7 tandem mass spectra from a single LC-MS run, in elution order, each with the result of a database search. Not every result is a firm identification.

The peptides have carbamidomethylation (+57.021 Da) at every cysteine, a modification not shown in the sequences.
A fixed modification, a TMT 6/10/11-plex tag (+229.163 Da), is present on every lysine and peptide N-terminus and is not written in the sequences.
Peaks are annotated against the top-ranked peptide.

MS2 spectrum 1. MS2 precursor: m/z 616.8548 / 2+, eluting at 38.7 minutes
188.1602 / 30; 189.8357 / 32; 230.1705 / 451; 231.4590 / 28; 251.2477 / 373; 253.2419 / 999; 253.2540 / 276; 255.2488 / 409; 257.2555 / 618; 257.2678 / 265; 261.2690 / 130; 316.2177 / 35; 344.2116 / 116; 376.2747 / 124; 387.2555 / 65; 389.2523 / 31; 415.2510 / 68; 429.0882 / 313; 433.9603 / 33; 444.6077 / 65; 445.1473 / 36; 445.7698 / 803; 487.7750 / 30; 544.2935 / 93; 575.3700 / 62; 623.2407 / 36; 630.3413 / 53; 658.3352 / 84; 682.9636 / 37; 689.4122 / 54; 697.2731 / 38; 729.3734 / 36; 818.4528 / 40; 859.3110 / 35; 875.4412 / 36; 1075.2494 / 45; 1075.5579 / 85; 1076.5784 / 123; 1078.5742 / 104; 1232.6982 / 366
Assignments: {"y1": 376.27, "y3": 575.37, "y4": 689.41, "y5": 818.45, "b1": 344.21, "b2": 415.25, "b3": 544.29, "b4": 658.34, "b5": 729.37, "a1": 316.22, "a2": 387.26, "a4": 630.34, "precursor": 1232.70, "intact tag": 230.17}
Candidate sequences:
* NAENAQK (confidence 0.80)
* none of these (confidence 0.20)
Neutral mass: 1231.695 Da

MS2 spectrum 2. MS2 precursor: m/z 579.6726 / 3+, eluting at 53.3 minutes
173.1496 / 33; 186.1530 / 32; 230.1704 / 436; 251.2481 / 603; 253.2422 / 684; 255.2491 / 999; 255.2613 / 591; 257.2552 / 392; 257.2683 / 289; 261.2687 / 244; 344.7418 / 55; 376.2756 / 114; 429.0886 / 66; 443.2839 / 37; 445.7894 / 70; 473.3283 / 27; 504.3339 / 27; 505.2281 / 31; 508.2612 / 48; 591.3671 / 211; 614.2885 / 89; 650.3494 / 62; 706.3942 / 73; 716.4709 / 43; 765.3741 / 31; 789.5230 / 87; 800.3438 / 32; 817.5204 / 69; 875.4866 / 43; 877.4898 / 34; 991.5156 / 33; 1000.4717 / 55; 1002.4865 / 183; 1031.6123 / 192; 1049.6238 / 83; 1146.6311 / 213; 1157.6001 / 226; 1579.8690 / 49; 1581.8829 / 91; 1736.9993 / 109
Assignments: {"y1": 376.28, "y2": 504.33, "y3": 591.37, "y4": 706.39, "b2": 716.47, "b3": 817.52, "b5": 1031.61, "b6": 1146.63, "a3": 789.52, "precursor": 1737.00, "intact tag": 230.17}
Candidate sequences:
* KETVDN[+0.9840]SQK (confidence 0.99)
Elemental formula: C66[13C]12H132N15[15N]3O25
Calculated mass: 1735.9925 Da
Precursor mass error: +2.0 ppm
Share of listed intensity explained: 23%
Protein's organism: Cyprinodon variegatus
Neutral mass: 1735.996 Da

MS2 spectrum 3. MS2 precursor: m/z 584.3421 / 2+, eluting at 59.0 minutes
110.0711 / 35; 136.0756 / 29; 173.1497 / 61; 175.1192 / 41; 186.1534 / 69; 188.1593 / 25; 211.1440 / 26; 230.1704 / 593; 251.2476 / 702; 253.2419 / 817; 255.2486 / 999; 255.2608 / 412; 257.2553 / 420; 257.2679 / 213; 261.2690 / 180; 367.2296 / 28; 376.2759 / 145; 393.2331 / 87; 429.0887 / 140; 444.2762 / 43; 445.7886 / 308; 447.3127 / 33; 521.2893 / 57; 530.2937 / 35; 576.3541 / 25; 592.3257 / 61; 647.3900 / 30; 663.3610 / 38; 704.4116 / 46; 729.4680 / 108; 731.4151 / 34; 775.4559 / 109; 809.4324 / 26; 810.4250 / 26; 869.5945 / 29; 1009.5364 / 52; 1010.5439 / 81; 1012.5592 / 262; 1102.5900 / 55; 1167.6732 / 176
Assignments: {"y1": 376.28, "y3": 576.35, "y4": 647.39, "y5": 704.41, "y6": 775.46, "b1": 393.23, "b3": 521.29, "b4": 592.33, "b5": 663.36, "precursor": 1167.67, "Y immonium": 136.08, "intact tag": 230.17}
Candidate sequences:
* YAGAAEK (confidence 0.90)
Elemental formula: C47[13C]8H88N10[15N]2O15
Calculated mass: 1166.6701 Da
Precursor mass error: -0.4 ppm
Share of listed intensity explained: 21%
Protein's organism: Cyprinodon variegatus
Neutral mass: 1166.670 Da

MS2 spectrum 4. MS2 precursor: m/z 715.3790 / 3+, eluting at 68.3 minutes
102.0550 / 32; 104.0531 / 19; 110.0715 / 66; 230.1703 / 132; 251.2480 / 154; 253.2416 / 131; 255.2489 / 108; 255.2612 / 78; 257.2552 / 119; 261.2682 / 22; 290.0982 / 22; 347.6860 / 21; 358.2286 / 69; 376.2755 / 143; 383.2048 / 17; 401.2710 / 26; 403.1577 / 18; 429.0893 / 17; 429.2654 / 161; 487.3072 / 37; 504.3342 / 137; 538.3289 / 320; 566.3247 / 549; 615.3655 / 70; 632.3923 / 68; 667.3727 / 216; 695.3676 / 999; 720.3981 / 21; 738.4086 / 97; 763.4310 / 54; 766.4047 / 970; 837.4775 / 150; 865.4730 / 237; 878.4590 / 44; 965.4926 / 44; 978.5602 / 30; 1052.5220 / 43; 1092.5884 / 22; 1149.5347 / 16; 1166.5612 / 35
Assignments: {"y1": 376.28, "y2": 504.33, "y3": 632.39, "y4": 763.43, "y5": 878.46, "y6": 965.49, "y7": 1052.52, "y8": 1166.56, "b1": 358.23, "b2": 429.27, "b3": 566.32, "b4": 695.37, "b5": 766.40, "b6": 865.47, "b7": 978.56, "y2-17": 487.31, "y3-17": 615.37, "y8-17": 1149.53, "a2": 401.27, "a3": 538.33, "a4": 667.37, "a5": 738.41, "a6": 837.48, "internal SSD": 290.10, "E immonium": 102.06, "M immonium": 104.05, "H immonium": 110.07, "intact tag": 230.17}
Candidate sequences:
* QAHEAVLNSSDMQQK (confidence 0.99)
Elemental formula: C84[13C]8H152N24[15N]2O30S
Calculated mass: 2143.1097 Da
Precursor mass error: +2.5 ppm
Share of listed intensity explained: 87%
Protein's organism: Cyprinodon variegatus
Neutral mass: 2143.115 Da

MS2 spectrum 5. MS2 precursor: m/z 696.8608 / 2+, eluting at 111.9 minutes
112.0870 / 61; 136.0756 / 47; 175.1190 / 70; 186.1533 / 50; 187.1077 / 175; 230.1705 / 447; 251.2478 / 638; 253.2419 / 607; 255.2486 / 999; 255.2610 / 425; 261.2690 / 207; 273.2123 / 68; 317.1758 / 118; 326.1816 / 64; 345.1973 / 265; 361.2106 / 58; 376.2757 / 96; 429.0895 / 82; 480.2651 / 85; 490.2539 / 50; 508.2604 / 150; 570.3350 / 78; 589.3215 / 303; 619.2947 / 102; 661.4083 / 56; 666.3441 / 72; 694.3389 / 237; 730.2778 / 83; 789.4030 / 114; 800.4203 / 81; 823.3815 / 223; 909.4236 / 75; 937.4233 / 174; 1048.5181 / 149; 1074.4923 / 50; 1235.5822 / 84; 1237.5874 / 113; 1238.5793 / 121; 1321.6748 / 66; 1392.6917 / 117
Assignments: {"y2": 187.11, "y5": 570.34, "y8": 1048.52, "b1": 345.20, "b2": 508.26, "b3": 694.34, "b4": 823.38, "b5": 937.42, "y3-17": 326.18, "b2-18": 490.25, "a2": 480.27, "a3": 666.34, "a5": 909.42, "R-17 immonium": 112.09, "Y immonium": 136.08, "intact tag": 230.17}
Candidate sequences:
* DYWENIRPA (confidence 0.99)
Elemental formula: C61[13C]4H94N15[15N]O18
Calculated mass: 1391.7037 Da
Precursor mass error: +2.4 ppm
Share of listed intensity explained: 33%
Neutral mass: 1391.707 Da

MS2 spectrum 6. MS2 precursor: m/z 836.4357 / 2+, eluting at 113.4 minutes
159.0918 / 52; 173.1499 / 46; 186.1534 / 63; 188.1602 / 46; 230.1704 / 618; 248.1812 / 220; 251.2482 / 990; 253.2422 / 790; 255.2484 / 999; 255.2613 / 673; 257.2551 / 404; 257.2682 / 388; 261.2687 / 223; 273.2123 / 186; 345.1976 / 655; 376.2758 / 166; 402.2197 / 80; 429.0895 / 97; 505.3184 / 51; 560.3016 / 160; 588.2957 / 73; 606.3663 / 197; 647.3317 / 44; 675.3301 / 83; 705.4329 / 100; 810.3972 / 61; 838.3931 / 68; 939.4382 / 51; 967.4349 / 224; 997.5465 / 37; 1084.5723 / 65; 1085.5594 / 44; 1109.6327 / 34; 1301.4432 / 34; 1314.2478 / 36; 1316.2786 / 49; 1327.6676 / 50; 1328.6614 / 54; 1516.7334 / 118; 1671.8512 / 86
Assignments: {"y1": 376.28, "y2": 505.32, "y3": 606.37, "y4": 705.43, "y6": 997.55, "y7": 1084.57, "y9": 1327.67, "b1": 345.20, "b2": 402.22, "b3": 588.30, "b4": 675.33, "b5": 838.39, "b6": 967.43, "a3": 560.30, "a4": 647.33, "a5": 810.40, "a6": 939.44, "W immonium": 159.09, "intact tag": 230.17, "y9 13C": 1328.66}
Candidate sequences:
* N[+0.9840]GWSYEVTEK (confidence 0.99)
Elemental formula: C70[13C]8H116N14[15N]2O24
Calculated mass: 1670.8557 Da
Precursor mass error: +0.7 ppm
Share of listed intensity explained: 34%
Neutral mass: 1670.857 Da

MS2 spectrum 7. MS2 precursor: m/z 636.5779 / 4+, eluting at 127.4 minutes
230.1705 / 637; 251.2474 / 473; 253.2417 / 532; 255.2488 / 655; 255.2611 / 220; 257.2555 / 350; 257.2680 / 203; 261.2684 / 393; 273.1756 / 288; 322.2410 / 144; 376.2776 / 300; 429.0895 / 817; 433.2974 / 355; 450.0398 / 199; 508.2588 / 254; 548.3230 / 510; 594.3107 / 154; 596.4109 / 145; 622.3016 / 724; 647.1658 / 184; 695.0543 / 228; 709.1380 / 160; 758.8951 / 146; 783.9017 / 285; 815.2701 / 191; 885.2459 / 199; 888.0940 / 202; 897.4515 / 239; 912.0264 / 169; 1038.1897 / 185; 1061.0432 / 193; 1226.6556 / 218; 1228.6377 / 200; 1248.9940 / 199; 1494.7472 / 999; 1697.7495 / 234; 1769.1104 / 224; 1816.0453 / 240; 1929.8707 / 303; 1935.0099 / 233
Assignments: {"y1": 376.28, "y2": 433.30, "y3": 548.32, "b2": 508.26, "b3": 622.30, "b9": 1494.75, "b12^2": 897.45, "a3": 594.31, "intact tag": 230.17}
Candidate sequences:
* YDNVDDAKDALDAMN[+0.9840]GK (confidence 0.50)
* none of these (confidence 0.50)
Neutral mass: 2542.282 Da

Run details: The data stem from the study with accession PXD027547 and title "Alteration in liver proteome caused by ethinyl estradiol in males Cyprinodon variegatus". The sample material stems from Cyprinodon variegatus. Sample conditions: run type: fraction series; material: liver; sex: male; TMT mix: 5 ethinyl estradiol 100 ng/L pools and 5 solvent control (DMSO) pools; time: 7 days exposure. The peptides come from proteins digested with trypsin. Mass spectrometer: LTQ Orbitrap Elite.